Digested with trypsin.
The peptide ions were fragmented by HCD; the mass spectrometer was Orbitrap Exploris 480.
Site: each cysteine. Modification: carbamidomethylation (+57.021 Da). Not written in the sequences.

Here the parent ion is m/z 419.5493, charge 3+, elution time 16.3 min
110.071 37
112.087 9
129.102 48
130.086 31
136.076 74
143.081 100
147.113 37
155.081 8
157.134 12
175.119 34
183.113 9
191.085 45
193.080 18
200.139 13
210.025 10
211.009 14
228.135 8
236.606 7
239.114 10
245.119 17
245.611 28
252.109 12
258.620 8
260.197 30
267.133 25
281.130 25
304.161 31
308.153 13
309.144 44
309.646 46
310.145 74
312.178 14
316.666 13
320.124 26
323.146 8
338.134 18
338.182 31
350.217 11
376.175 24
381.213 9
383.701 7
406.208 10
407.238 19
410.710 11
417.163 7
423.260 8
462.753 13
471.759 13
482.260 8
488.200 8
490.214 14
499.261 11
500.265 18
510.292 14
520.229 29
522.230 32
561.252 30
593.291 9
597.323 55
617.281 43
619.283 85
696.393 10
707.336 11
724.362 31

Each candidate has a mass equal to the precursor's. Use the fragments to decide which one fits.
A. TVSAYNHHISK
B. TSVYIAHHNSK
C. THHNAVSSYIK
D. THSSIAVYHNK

Answer: C
Matched b and y ions per candidate: 1 for A, 1 for B, 12 for C and 2 for D.

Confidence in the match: 99%
Labelled peaks: 110.071 = H immonium, 129.102 = y1-H2O, 130.086 = y1-NH3, 136.076 = Y immonium, 147.113 = y1, 236.606 = b4-H2O++, 239.114 = b2, 245.611 = b4++, 260.197 = y2, 281.130 = b5++, 320.124 = internal-SSY-H2O, 323.146 = internal-HNA, 338.134 = internal-SSY, 376.175 = b3, 423.260 = y3, 490.214 = b4, 510.292 = y4, 561.252 = b5, 597.323 = y5, 696.393 = y6